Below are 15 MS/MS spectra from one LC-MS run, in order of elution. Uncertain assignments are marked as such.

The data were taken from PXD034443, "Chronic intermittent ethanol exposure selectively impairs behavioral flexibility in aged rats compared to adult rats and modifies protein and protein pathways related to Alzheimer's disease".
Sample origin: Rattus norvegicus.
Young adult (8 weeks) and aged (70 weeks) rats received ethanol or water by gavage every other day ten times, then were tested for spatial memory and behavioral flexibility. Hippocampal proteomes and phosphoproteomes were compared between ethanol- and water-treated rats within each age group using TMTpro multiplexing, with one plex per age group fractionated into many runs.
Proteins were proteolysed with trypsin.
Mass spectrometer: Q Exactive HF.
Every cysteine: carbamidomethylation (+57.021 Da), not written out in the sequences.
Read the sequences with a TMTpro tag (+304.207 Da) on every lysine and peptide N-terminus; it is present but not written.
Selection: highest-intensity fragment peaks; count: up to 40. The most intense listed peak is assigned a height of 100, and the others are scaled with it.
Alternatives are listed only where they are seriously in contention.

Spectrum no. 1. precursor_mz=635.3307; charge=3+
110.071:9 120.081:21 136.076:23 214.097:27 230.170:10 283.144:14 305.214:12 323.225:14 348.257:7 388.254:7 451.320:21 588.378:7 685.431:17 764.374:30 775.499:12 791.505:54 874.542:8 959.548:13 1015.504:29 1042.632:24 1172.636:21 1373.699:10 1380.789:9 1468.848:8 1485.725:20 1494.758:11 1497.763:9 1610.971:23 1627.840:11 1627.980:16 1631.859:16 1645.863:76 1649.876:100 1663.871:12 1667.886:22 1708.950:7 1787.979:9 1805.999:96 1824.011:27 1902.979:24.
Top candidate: GSGEEPAT(+79.97)PSRK
Conf.: 90%
Molecular formula: C65[13C]14H133N18[15N]4O29P
Bond coverage: 3 of 11
Organism: Rattus norvegicus
Order taken from the database: G1-E5, P6-T8, P9-R11
Fragment ions:
305.21,intact tag
451.32,y1
764.37,b5
791.51,y4
874.54,y5-H3PO4
1015.50,b8-H3PO4
1042.63,y7-H3PO4

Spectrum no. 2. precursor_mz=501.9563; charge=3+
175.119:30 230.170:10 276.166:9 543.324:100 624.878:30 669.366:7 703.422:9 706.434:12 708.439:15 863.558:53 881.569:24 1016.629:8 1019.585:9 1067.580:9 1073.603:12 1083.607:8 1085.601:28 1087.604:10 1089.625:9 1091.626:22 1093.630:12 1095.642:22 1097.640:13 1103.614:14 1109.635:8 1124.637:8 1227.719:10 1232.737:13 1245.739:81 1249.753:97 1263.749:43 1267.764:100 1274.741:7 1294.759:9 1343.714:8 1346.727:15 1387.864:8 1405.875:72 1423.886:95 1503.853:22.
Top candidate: KGS(+79.97)PGLTR
Conf.: 99%
Molecular formula: C50[13C]14H113N14[15N]4O20P
Bond coverage: 3 of 7
Organism: Rattus norvegicus
Order taken from the database: K1-S3, P4-L6
Fragment ions:
175.12,y1
276.17,y2
543.32,y5
669.37,y7-H3PO4
863.56,b3-H3PO4
1503.85,precursor

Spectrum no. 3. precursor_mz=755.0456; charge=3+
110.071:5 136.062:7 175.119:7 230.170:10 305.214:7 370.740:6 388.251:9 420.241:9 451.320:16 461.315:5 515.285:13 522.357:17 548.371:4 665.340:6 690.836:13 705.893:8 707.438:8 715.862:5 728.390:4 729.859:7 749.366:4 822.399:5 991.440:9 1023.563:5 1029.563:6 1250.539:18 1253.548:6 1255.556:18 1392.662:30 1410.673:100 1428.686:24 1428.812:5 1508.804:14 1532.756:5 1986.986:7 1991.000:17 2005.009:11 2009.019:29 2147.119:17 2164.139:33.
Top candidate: RPLS(+79.97)SSDEGNEGQAK
Conf.: 90%
Next best: RPLSSS(+79.97)DEGNEGQAK (confidence 5%)
Molecular formula: C78[13C]14H154N23[15N]4O36P
Bond coverage: 4 of 14
Order taken from the database: P2-E11, G12-Q13
Fragment ions (best match):
305.21,intact tag
370.74,b4-H3PO4^2+
451.32,y1
461.32,b1
515.29,b7-H3PO4^2+
522.36,y2
665.34,b10-H3PO4^2+
707.44,y4
729.86,b11-H3PO4^2+
749.37,precursor-NH3^3+
822.40,b13-H3PO4^2+
1029.56,b7-H3PO4

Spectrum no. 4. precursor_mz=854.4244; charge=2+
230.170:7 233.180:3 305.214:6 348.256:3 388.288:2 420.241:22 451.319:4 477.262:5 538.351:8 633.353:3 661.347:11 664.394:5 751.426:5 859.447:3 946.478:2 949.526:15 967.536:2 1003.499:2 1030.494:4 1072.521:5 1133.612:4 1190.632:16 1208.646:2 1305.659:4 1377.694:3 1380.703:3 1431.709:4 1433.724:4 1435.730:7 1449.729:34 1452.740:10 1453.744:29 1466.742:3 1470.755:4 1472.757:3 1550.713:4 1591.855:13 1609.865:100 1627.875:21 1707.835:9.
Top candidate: DGPSPTSGS(+79.97)SK
Conf.: 99%
Molecular formula: C56[13C]14H117N14[15N]4O28P
Bond coverage: 8 of 10
Organism: Rattus norvegicus
Order taken from the database: P3-S4, P5-T6
Fragment ions:
305.21,intact tag
420.24,b1
451.32,y1
477.26,b2
538.35,y2
633.35,a4
661.35,b4
664.39,y4-H3PO4
751.43,y5-H3PO4
859.45,b6
946.48,b7
949.53,y7-H3PO4
1003.50,b8
1072.52,b9-H3PO4
1133.61,y9-H3PO4
1190.63,y10-H3PO4
1707.84,precursor

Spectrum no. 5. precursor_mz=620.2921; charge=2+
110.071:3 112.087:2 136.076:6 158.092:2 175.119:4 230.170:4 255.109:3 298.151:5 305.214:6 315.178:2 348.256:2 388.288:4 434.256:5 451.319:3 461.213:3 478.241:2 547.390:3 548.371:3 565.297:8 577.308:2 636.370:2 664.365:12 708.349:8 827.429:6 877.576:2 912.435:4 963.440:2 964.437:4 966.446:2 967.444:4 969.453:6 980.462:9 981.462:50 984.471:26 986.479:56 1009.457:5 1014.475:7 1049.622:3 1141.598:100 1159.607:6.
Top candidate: EMVYAS(+79.97)R
Conf.: 90%
Molecular formula: C44[13C]7H84N11[15N]2O18PS
Bond coverage: 5 of 6
Order taken from the database: A5-S6
Fragment ions:
112.09,R-NH3 immonium
136.08,Y immonium
158.09,y1-NH3
175.12,y1
305.21,intact tag
315.18,y3-H3PO4
434.26,b1
478.24,y4-H3PO4
565.30,b2
577.31,y5-H3PO4
636.37,a3
664.37,b3
708.35,y6-H3PO4
827.43,b4

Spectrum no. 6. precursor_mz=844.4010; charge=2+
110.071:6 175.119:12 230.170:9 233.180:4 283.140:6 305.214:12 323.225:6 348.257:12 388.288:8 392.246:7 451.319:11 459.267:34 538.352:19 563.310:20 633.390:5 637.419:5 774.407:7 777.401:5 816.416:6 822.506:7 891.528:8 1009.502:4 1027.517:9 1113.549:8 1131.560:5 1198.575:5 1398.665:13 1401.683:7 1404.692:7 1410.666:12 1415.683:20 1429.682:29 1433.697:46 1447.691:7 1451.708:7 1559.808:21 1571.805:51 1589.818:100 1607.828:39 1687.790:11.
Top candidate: SGNPSS(+79.97)LSDIGNR
Conf.: 50%
Next best: SGNPS(+79.97)SLSDIGNR (confidence 35%)
Organism: Rattus norvegicus
Fragment ions (best match):
175.12,y1
305.21,intact tag
392.25,b1
459.27,y4
563.31,b3
774.41,y7
816.42,b6-H3PO4
1027.52,y10-H3PO4
1131.56,b9-H3PO4
1198.58,y12-H3PO4
1687.79,precursor

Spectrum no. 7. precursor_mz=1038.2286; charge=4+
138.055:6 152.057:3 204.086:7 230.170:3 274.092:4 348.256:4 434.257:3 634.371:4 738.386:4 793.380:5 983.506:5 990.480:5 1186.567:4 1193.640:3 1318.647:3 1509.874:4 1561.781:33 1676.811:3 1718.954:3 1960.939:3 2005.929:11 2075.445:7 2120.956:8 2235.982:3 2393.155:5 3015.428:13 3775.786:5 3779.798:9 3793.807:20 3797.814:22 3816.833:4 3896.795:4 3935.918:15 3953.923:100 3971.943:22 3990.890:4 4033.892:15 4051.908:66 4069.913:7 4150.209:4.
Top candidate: ESLLSGEGKGS(+79.97)T(+79.97)DDEAEDSRPSTGTHPGASPGPR
Conf.: 45%
Next best: ESLLS(+79.97)GEGKGS(+79.97)TDDEAEDSRPSTGTHPGASPGPR (confidence 25%); ESLLS(+79.97)GEGKGST(+79.97)DDEAEDSRPSTGTHPGASPGPR (confidence 10%)
Organism: Rattus norvegicus
Fragment ions (best match):
434.26,b1
634.37,b3
738.39,y8
1318.65,y14
1509.87,b9
1561.78,y16
1676.81,y17
2005.93,y20
2075.45,precursor^2+
2120.96,y21
2235.98,y22

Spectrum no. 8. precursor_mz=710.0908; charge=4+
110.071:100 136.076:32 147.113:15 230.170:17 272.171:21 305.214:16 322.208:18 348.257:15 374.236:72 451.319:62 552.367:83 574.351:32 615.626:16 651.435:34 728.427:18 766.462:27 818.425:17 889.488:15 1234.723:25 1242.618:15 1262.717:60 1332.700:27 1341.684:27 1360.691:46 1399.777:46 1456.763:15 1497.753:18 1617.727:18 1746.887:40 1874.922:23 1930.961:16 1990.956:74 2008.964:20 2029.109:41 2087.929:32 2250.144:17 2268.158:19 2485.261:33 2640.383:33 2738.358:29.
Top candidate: S(+79.97)PPRPSPGSLHYS(+79.97)DEDVTK
Conf.: 85%
Next best: SPPRPS(+79.97)PGSLHYS(+79.97)DEDVTK (confidence 5%)
Molecular formula: C105[13C]14H189N27[15N]4O44P2
Bond coverage: 6 of 18
Organism: Rattus norvegicus
Order taken from the database: S1-L10, Y12-E15
Fragment ions (best match):
110.07,H immonium
136.08,Y immonium
305.21,intact tag
451.32,y1
552.37,y2
651.44,y3
766.46,y4
1242.62,y8-H3PO4
1262.72,b10-H3PO4
1332.70,a10
1360.69,b10
1399.78,b11-H3PO4
1497.75,b11
2268.16,y18-H3PO4

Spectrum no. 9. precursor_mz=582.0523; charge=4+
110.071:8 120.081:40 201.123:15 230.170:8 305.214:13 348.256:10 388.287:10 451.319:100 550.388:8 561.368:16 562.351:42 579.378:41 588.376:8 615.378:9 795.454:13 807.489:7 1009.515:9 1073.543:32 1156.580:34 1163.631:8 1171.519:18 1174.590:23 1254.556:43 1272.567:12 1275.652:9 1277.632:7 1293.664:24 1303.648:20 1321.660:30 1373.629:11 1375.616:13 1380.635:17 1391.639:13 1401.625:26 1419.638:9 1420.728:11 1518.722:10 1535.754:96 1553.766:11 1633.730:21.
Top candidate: RQHS(+79.97)YDTFVDLQK
Conf.: 99%
Molecular formula: C88[13C]14H160N23[15N]4O32P
Bond coverage: 7 of 12
Organism: Rattus norvegicus
Order taken from the database: R1-D6
Fragment ions:
110.07,H immonium
120.08,F immonium
305.21,intact tag
451.32,y1
561.37,y2-H2O
562.35,y2-NH3
579.38,y2
795.45,b4-H3PO4
807.49,y4
1073.54,b6-H3PO4
1171.52,b6
1174.59,b7-H3PO4
1254.56,b7-H2O
1272.57,b7
1321.66,b8-H3PO4
1391.64,a8
1401.63,b8-H2O
1419.64,b8
1420.73,b9-H3PO4
1535.75,b10-H3PO4
1633.73,b10

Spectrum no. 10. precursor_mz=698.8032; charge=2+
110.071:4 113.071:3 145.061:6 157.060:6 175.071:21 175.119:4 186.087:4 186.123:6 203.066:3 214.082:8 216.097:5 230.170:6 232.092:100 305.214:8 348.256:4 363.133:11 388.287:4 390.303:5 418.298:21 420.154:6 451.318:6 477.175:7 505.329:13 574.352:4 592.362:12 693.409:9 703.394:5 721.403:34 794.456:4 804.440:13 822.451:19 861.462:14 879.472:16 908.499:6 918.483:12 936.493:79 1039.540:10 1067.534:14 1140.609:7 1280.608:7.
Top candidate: LSSETGGMGSS(+79.97)
Conf.: 50%
Next best: LSSETGGMGS(+79.97)S (confidence 50%)
Fragment ions (best match):
145.06,int(GS)
175.07,y2-H3PO4
216.10,int(TGG)
232.09,y3-H3PO4
305.21,intact tag
363.13,y4-H3PO4
390.30,a1
418.30,b1
420.15,y5-H3PO4
477.18,y6-H3PO4
505.33,b2
574.35,b3-H2O
592.36,b3
693.41,a4
703.39,b4-H2O
721.40,b4
794.46,a5
804.44,b5-H2O
822.45,b5
861.46,b6-H2O
879.47,b6
908.50,a7
918.48,b7-H2O
936.49,b7
1039.54,a8
1067.53,b8

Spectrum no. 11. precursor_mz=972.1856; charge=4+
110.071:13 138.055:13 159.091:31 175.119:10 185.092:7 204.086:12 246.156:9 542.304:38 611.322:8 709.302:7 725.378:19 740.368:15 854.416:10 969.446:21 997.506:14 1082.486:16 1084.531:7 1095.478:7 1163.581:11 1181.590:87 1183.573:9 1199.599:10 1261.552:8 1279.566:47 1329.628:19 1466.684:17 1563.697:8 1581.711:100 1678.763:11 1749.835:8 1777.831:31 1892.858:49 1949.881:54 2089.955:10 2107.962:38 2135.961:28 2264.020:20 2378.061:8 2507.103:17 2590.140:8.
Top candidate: SFADENNVFHDPVDGWQNETPSGSLES(+79.97)PAQAR
Conf.: 90%
Molecular formula: C158[13C]7H243N44[15N]2O61P
Bond coverage: 8 of 31
Order taken from the database: S1-D4, N6-T20, P21-S22, G23-E26, P28-Q30
Fragment ions:
110.07,H immonium
159.09,W immonium
175.12,y1
185.09,int(PS)
246.16,y2
542.30,y5
611.32,y6-H3PO4
709.30,y6
725.38,b4
740.37,y7-H3PO4
854.42,b5
997.51,y10-H3PO4
1084.53,y11-H3PO4
1095.48,y10
1261.55,y12-H2O
1279.57,y12
1563.70,b11-NH3
2590.14,b20-NH3

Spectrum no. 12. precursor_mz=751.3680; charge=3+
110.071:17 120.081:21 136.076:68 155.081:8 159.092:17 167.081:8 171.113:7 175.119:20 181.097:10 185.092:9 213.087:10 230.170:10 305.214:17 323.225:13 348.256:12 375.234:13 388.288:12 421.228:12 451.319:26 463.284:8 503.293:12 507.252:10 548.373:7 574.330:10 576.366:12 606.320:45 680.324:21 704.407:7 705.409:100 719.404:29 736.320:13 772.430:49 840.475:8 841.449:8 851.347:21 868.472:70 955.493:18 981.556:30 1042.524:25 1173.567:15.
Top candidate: GTLEYLMSNS(+79.97)PTAQSLR
Conf.: 99%
Molecular formula: C87[13C]7H156N23[15N]2O34PS
Bond coverage: 10 of 16
Organism: Rattus norvegicus
Order taken from the database: G1-T2, M7-S10, P11-T12, S15-L16
Fragment ions:
136.08,Y immonium
175.12,y1
305.21,intact tag
375.23,y3
421.23,y8-H3PO4^2+
463.28,b2
503.29,y4
548.37,a3
574.33,y5
576.37,b3
705.41,b4
772.43,y7
840.48,a5
841.45,y8-H3PO4
868.47,b5
955.49,y9-H3PO4
981.56,b6
1042.52,y10-H3PO4
1173.57,y11-H3PO4

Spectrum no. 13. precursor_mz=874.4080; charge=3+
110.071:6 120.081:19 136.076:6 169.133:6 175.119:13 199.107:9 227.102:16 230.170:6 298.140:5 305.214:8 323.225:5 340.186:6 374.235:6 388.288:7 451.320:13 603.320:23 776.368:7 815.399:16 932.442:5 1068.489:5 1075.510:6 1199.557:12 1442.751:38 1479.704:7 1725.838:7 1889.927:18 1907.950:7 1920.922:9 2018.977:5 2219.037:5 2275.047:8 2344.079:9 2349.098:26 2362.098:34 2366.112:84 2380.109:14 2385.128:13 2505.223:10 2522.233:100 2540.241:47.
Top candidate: S(+79.97)MEGFQDLLNMRPDQSNVR
Conf.: 90%
Molecular formula: C100[13C]7H175N30[15N]2O38PS2
Bond coverage: 7 of 18
Organism: Rattus norvegicus
Order taken from the database: G4-D7, L8-R12, P13-D14, Q15-V18
Fragment ions:
120.08,F immonium
175.12,y1
305.21,intact tag
603.32,y5
815.40,y7
1075.51,y18^2+
1199.56,y10-NH3
1442.75,y12
1889.93,y16
1920.92,b14-H3PO4
2018.98,y17

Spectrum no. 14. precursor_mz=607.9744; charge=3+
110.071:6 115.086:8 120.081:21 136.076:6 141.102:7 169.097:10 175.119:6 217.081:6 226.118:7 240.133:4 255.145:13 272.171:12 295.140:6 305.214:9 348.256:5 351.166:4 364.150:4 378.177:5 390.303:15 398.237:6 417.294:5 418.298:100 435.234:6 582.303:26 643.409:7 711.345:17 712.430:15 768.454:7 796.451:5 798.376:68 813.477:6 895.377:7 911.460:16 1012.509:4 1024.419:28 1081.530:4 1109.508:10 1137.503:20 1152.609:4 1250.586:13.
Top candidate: IPQS(+79.97)TLSEFYPR
Conf.: 98%
Molecular formula: C74[13C]7H126N17[15N]2O26P
Bond coverage: 10 of 11
Organism: Rattus norvegicus
Order taken from the database: P2-Q3
Fragment ions:
120.08,F immonium
136.08,Y immonium
175.12,y1
217.08,int(SE)
226.12,int(PQ)
255.15,y2-NH3
272.17,y2
305.21,intact tag
364.15,int(SEF)
390.30,a1
418.30,b1
435.23,y3
582.30,y4
643.41,b3
711.35,y5
712.43,b4-H3PO4
798.38,y6
813.48,b5-H3PO4
911.46,b5
1012.51,y8
1081.53,y9-H3PO4

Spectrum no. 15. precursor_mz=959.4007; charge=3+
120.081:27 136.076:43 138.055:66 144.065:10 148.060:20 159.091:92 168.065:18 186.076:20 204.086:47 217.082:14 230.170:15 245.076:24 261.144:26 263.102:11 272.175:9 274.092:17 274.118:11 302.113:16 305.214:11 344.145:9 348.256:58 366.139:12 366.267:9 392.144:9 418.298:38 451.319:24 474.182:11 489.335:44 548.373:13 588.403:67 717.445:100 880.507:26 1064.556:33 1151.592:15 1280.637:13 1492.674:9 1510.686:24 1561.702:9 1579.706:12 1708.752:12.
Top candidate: IAVEYS(+79.97)DSEDDSEFDEVDWLE
Conf.: 80%
Next best: IAVEYSDS(+79.97)EDDSEFDEVDWLE (confidence 20%)
Organism: Rattus norvegicus
Fragment ions (best match):
120.08,F immonium
136.08,Y immonium
148.06,y1
159.09,W immonium
217.08,int(SE)
245.08,int(ED)
261.14,y2
263.10,int(FD)
274.12,int(DW-CO)
302.11,int(DW)
305.21,intact tag
344.15,int(DEV)
392.14,int(EFD)
418.30,b1
489.34,b2
588.40,b3
717.45,b4
880.51,b5
1064.56,b7-H3PO4
1151.59,b8-H3PO4
1280.64,b9-H3PO4
1510.69,b11-H3PO4